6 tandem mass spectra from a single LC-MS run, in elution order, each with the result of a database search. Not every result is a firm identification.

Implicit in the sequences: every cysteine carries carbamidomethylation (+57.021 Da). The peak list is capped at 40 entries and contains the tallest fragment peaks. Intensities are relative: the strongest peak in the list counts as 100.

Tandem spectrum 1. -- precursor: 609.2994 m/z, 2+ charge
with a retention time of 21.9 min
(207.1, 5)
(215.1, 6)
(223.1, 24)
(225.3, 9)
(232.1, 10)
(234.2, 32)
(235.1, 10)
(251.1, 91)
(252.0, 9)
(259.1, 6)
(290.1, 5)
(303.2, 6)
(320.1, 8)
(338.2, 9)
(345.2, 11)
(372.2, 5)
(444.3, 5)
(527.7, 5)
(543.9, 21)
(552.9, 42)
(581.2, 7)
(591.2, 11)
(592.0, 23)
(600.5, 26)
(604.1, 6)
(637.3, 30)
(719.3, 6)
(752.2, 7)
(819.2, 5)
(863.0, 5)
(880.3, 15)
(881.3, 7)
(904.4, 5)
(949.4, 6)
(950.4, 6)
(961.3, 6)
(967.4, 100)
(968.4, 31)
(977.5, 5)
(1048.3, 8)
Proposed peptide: LHSQDYQ(+0.98)IGR
Match probability: 98%
Formula: C52H80N16O18
Theoretical neutral mass: 1216.5837 Da
Identified fragments:
(207.1, 5) ?
(215.1, 6) y2-NH3
(223.1, 24) a2
(225.3, 9) ?
(232.1, 10) y2
(234.2, 32) ?
(235.1, 10) ?
(251.1, 91) b2
(252.0, 9) ?
(259.1, 6) ?
(290.1, 5) ?
(303.2, 6) ?
(320.1, 8) b3-H2O
(338.2, 9) b3
(345.2, 11) y3
(372.2, 5) ?
(444.3, 5) ?
(527.7, 5) ?
(543.9, 21) y9-H2O++
(552.9, 42) y9++
(581.2, 7) b5
(591.2, 11) ?
(592.0, 23) ?
(600.5, 26) p-H2O++
(604.1, 6) ?
(637.3, 30) y5
(719.3, 6) ?
(752.2, 7) y6
(819.2, 5) ?
(863.0, 5) ?
(880.3, 15) y7
(881.3, 7) y7 isotope
(904.4, 5) ?
(949.4, 6) y8-H2O
(950.4, 6) ?
(961.3, 6) ?
(967.4, 100) y8
(968.4, 31) y8 isotope
(977.5, 5) ?
(1048.3, 8) ?

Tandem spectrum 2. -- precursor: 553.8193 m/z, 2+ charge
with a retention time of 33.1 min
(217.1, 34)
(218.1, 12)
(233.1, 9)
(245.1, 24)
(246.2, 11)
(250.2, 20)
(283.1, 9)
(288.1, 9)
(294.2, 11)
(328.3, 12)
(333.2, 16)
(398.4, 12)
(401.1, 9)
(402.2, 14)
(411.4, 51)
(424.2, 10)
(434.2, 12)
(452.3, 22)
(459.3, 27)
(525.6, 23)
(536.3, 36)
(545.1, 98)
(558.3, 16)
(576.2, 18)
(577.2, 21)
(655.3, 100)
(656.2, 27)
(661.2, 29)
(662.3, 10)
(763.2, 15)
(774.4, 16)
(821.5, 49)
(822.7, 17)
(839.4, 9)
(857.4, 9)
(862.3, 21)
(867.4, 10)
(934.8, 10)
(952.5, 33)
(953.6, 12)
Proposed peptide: GPLT(-18.01)TPVGGGIR
Match probability: 65%
Next best: GPLTT(-18.01)PVGGGIR - 10%
Localization is not certain.
Identified fragments for the first candidate:
(217.1, 34) ?
(218.1, 12) ?
(233.1, 9) ?
(245.1, 24) ?
(246.2, 11) ?
(250.2, 20) b3-H2O
(283.1, 9) ?
(288.1, 9) y2
(294.2, 11) ?
(328.3, 12) y7++
(333.2, 16) b4-H2O
(398.4, 12) ?
(401.1, 9) ?
(402.2, 14) y4
(411.4, 51) y9-H2O++
(424.2, 10) a5
(434.2, 12) b5-H2O
(452.3, 22) b5
(459.3, 27) y5
(525.6, 23) y11++
(536.3, 36) ?
(545.1, 98) p-H2O++
(558.3, 16) y6
(576.2, 18) ?
(577.2, 21) ?
(655.3, 100) y7
(656.2, 27) y7 isotope
(661.2, 29) ?
(662.3, 10) ?
(763.2, 15) ?
(774.4, 16) ?
(821.5, 49) ?
(822.7, 17) ?
(839.4, 9) y9
(857.4, 9) ?
(862.3, 21) ?
(867.4, 10) ?
(934.8, 10) ?
(952.5, 33) y10
(953.6, 12) y10 isotope

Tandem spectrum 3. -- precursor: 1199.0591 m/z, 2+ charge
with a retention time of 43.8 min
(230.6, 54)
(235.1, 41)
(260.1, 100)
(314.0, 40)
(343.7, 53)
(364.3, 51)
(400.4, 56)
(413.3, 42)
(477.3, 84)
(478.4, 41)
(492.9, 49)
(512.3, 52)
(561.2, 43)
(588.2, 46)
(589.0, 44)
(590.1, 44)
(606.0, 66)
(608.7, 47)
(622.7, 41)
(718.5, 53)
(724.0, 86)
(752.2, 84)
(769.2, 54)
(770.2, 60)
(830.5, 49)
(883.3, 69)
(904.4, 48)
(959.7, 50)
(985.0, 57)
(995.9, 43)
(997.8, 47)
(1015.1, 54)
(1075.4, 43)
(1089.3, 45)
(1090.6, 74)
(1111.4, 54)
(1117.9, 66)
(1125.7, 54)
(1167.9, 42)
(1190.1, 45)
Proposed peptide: unknown

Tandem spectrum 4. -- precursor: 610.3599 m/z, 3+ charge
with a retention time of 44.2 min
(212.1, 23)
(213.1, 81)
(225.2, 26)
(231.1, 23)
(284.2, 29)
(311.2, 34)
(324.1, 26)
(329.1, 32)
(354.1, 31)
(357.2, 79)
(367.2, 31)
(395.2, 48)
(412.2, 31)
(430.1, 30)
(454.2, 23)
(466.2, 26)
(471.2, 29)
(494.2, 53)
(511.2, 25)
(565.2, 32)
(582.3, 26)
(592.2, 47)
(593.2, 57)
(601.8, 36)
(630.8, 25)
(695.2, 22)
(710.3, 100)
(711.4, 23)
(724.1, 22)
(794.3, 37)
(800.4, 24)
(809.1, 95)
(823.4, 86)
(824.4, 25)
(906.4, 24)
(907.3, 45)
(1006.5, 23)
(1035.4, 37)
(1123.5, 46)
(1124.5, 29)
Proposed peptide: IVAVSHVSNVLGT(-18.01)VNPIK
Match probability: 85%
Formula: C83H141N23O23
Theoretical neutral mass: 1828.0571 Da
Identified fragments:
(212.1, 23) ?
(213.1, 81) b2
(225.2, 26) ?
(231.1, 23) ?
(284.2, 29) b3
(311.2, 34) ?
(324.1, 26) ?
(329.1, 32) ?
(354.1, 31) b7++
(357.2, 79) y3
(367.2, 31) ?
(395.2, 48) ?
(412.2, 31) y8++
(430.1, 30) ?
(454.2, 23) b9++ or y4-NH3
(466.2, 26) ?
(471.2, 29) y4
(494.2, 53) ?
(511.2, 25) ?
(565.2, 32) ?
(582.3, 26) ?
(592.2, 47) ?
(593.2, 57) ?
(601.8, 36) ?
(630.8, 25) b13++
(695.2, 22) ?
(710.3, 100) y7
(711.4, 23) y7 isotope
(724.1, 22) y14++
(794.3, 37) ?
(800.4, 24) y16-NH3++ or y16-H2O++
(809.1, 95) y16++
(823.4, 86) y8
(824.4, 25) y8 isotope
(906.4, 24) ?
(907.3, 45) b9
(1006.5, 23) b10
(1035.4, 37) ?
(1123.5, 46) y11
(1124.5, 29) y11 isotope

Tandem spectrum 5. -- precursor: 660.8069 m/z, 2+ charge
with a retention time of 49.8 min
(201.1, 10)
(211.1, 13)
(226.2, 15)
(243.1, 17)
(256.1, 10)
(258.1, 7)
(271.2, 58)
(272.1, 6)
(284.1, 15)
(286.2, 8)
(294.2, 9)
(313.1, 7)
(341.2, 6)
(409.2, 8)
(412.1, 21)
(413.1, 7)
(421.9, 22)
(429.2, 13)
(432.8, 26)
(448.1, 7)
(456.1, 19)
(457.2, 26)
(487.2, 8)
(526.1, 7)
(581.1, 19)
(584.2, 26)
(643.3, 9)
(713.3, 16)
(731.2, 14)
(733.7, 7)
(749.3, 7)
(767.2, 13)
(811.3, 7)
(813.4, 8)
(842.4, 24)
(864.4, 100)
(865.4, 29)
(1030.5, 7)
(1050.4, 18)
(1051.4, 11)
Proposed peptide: GNVWPWGDKFD
Match probability: 99%
Formula: C63H81N15O17
Theoretical neutral mass: 1319.5935 Da
Identified fragments:
(201.1, 10) ?
(211.1, 13) ?
(226.2, 15) ?
(243.1, 17) a3
(256.1, 10) ?
(258.1, 7) ?
(271.2, 58) b3
(272.1, 6) ?
(284.1, 15) ?
(286.2, 8) ?
(294.2, 9) ?
(313.1, 7) ?
(341.2, 6) ?
(409.2, 8) y3
(412.1, 21) ?
(413.1, 7) ?
(421.9, 22) ?
(429.2, 13) a4
(432.8, 26) y7++
(448.1, 7) ?
(456.1, 19) ?
(457.2, 26) b4
(487.2, 8) ?
(526.1, 7) ?
(581.1, 19) y5
(584.2, 26) ?
(643.3, 9) ?
(713.3, 16) ?
(731.2, 14) ?
(733.7, 7) ?
(749.3, 7) y6-H2O
(767.2, 13) y6
(811.3, 7) ?
(813.4, 8) ?
(842.4, 24) ?
(864.4, 100) y7
(865.4, 29) y7 isotope
(1030.5, 7) ?
(1050.4, 18) y8
(1051.4, 11) y8 isotope

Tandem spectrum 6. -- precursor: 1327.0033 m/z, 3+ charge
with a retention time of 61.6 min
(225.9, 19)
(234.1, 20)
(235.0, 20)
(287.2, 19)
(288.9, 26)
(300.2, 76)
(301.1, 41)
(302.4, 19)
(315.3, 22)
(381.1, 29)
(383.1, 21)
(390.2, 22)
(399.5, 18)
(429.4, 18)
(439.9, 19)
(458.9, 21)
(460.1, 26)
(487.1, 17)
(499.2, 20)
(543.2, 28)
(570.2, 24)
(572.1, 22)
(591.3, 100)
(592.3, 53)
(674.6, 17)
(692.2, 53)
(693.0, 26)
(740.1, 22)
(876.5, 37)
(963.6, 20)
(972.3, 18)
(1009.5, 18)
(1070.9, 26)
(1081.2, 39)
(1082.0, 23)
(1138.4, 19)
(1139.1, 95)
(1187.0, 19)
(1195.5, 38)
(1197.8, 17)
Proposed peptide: SVLAGCMDEQTDAVLLNGGTGIADRDVTIEAITPLFSK as its M+1 isotope
Match probability: 35%
Next best: SVLAGCMDEQTDAVLLN(+0.98)GGTGIADRDVTIEAITPLFSK - 25%
Either deamidation, or the instrument picked a heavier isotope.
Identified fragments for the first candidate:
(225.9, 19) ?
(234.1, 20) y2
(235.0, 20) ?
(287.2, 19) ?
(288.9, 26) ?
(300.2, 76) b3
(301.1, 41) ?
(302.4, 19) ?
(315.3, 22) ?
(381.1, 29) y3
(383.1, 21) ?
(390.2, 22) ?
(399.5, 18) ?
(429.4, 18) ?
(439.9, 19) ?
(458.9, 21) ?
(460.1, 26) ?
(487.1, 17) ?
(499.2, 20) ?
(543.2, 28) ?
(570.2, 24) b6-H2O
(572.1, 22) ?
(591.3, 100) y5
(592.3, 53) ?
(674.6, 17) ?
(692.2, 53) y6
(693.0, 26) y6 isotope
(740.1, 22) ?
(876.5, 37) y8
(963.6, 20) ?
(972.3, 18) ?
(1009.5, 18) ?
(1070.9, 26) ?
(1081.2, 39) y21++
(1082.0, 23) ?
(1138.4, 19) y22++
(1139.1, 95) ?
(1187.0, 19) ?
(1195.5, 38) b24++
(1197.8, 17) ?

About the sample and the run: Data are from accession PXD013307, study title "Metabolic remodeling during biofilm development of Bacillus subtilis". The sample material stems from Bacillus subtilis subsp. subtilis NCIB 3610 = ATCC 6051 = DSM 10. The protease here was trypsin. Precursor fragmentation: HCD. The fragment scans are low resolution (about ±0.5 m/z).